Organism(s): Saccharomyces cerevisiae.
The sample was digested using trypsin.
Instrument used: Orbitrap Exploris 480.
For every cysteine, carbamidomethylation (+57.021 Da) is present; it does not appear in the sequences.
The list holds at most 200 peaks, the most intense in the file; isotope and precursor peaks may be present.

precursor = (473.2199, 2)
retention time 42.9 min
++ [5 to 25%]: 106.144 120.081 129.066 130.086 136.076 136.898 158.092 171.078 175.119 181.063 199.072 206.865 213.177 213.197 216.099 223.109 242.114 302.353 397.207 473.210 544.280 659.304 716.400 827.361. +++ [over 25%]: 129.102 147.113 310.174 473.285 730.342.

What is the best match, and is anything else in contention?
TNADFSYK
P(correct): 99%
Also possible: none

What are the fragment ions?
imm(F) (120.081), y1-H2O (129.102), y1-NH3 (130.086), imm(Y) (136.076), y1 (147.113), b2-NH3 (199.072), b2 (216.099), y2 (310.174), y3 (397.207), y4 (544.280), y5 (659.304), y6 (730.342), y7-NH3 (827.361)